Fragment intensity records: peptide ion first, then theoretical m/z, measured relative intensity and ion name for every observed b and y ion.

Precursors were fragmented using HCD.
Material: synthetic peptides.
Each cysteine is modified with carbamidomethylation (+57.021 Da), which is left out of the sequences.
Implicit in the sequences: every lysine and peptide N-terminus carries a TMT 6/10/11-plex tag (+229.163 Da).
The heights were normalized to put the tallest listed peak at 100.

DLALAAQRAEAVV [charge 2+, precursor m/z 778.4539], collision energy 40
```text
345.197 100% "b_1"
529.318 53% "b_3"
713.440 46% "b_5"
642.402 43% "b_4"
458.281 36% "b_2"
634.862 29% "b_10(2+)"
784.477 27% "b_6"
1211.711 23% "y_12"
534.822 15% "b_8(2+)"
670.380 15% "b_11(2+)"
914.505 13% "y_9"
1098.627 12% "y_11"
1027.589 10% "y_10"
719.914 7% "b_12(2+)"
843.468 7% "y_8"
912.535 7% "b_7"
217.155 6% "y_2"
644.373 5% "y_6"
570.340 4% "b_9(2+)"
772.431 4% "y_7"
118.086 2% "y_1"
1268.716 1% "b_10"
```

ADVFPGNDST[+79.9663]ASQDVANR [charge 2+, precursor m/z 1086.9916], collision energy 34
```text
416.234 100% "b_2"
662.371 88% "b_4"
515.303 64% "b_3"
459.267 50% "y_4"
574.294 31% "y_5"
860.422 27% "y_8"
1045.515 26% "b_8"
301.207 20% "b_1"
175.119 13% "y_1"
789.385 13% "y_7"
360.199 9% "y_3"
702.353 6% "y_6"
930.488 6% "b_7"
1384.598 5% "b_11"
1128.468 4% "y_10"
1511.612 4% "y_14"
289.162 3% "y_2"
759.424 3% "b_5"
816.445 3% "b_6"
1132.547 3% "b_9"
```

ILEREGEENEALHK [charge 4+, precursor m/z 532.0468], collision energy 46
```text
376.276 100% "y_1"
257.171 54% "y_2(2+)"
513.335 51% "y_2"
650.341 50% "b_9(2+)"
593.319 33% "b_8(2+)"
714.862 29% "b_10(2+)"
528.798 23% "b_7(2+)"
343.254 19% "b_1"
456.338 11% "b_2"
585.381 9% "b_3"
626.419 9% "y_3"
750.381 6% "b_11(2+)"
371.245 5% "b_4(2+)"
464.277 5% "b_6(2+)"
357.199 3% "y_7(3+)"
435.766 3% "b_5(2+)"
628.328 3% "y_9(2+)"
697.456 3% "y_4"
313.713 2% "y_3(2+)"
692.849 2% "y_10(2+)"
1299.674 2% "b_9"
1428.717 2% "b_10"
1056.589 1% "b_7"
1185.631 1% "b_8"
```

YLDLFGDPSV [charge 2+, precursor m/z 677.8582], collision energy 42
```text
621.345 100% "b_3"
734.429 31% "b_4"
302.171 30% "y_3"
393.234 27% "b_1"
205.118 15% "y_2"
1053.545 14% "b_7"
506.318 12% "b_2"
881.497 5% "b_5"
938.518 4% "b_6"
118.086 1% "y_1"
```

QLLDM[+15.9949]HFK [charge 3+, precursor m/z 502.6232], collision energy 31
```text
523.344 100% "y_2"
699.424 90% "b_4"
376.276 49% "y_1"
330.705 36% "y_3(2+)"
404.223 30% "y_4(2+)"
846.459 20% "b_5"
471.313 18% "b_2"
660.403 16% "y_3"
492.263 12% "b_6(2+)"
584.397 11% "b_3"
358.229 9% "b_1"
461.736 3% "y_5(2+)"
574.820 3% "y_7(2+)"
120.081 2% "immonium F"
565.797 2% "b_7(2+)"
518.278 1% "y_6(2+)"
```

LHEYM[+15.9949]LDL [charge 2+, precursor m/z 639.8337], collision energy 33
```text
460.231 100% "b_5(2+)"
386.713 47% "b_4(2+)"
574.286 29% "b_7(2+)"
609.356 16% "b_3"
480.313 11% "b_2"
772.419 9% "b_4"
247.129 6% "y_2"
516.773 6% "b_6(2+)"
343.254 4% "b_1"
919.455 4% "b_5"
132.102 2% "y_1"
360.213 1% "y_3"
507.248 1% "y_4"
```

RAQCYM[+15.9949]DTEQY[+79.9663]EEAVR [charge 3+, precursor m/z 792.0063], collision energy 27
```text
585.765 100% "b_7(2+)"
175.119 44% "y_1"
1204.488 26% "y_9"
345.224 25% "y_3"
700.810 22% "b_9(2+)"
528.252 15% "b_6(2+)"
636.289 15% "b_8(2+)"
474.267 14% "y_4"
764.840 14% "b_10(2+)"
846.339 14% "y_6"
454.734 12% "b_5(2+)"
373.202 11% "b_4(2+)"
274.187 10% "y_2"
293.187 10% "b_3(2+)"
974.398 9% "y_7"
1015.397 8% "b_13(2+)"
603.310 7% "y_5"
1050.916 6% "b_14(2+)"
950.876 5% "b_12(2+)"
1319.515 5% "y_10"
487.703 4% "y_7(2+)"
1100.450 4% "b_15(2+)"
386.271 3% "b_1"
886.355 3% "b_11(2+)"
1103.441 3% "y_8"
585.367 2% "b_3"
908.461 2% "b_5"
193.639 1% "b_1(2+)"
```

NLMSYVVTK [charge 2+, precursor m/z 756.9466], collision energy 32
```text
344.213 100% "b_1"
457.297 99% "b_2"
937.501 90% "b_6"
477.323 88% "y_2"
925.556 88% "y_6"
576.392 86% "y_3"
588.338 84% "b_3"
1056.596 77% "y_7"
1036.570 74% "b_7"
376.276 64% "y_1"
838.433 62% "b_5"
675.370 45% "b_4"
675.460 43% "y_4"
1169.680 34% "y_8"
1137.618 23% "b_8"
```

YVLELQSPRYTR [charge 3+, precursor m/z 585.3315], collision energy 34
```text
734.429 100% "b_4"
510.783 89% "y_8(2+)"
605.386 43% "b_3"
175.119 35% "y_1"
492.302 30% "b_2"
681.380 29% "y_11(2+)"
393.234 22% "b_1"
847.513 19% "b_5"
790.438 16% "b_11(2+)"
631.846 13% "y_10(2+)"
346.696 12% "y_5(2+)"
390.212 7% "y_6(2+)"
439.230 7% "y_3"
658.382 7% "b_9(2+)"
692.384 5% "y_5"
975.571 5% "b_6"
1062.603 4% "b_7"
276.167 3% "y_2"
454.241 3% "y_7(2+)"
739.914 3% "b_10(2+)"
```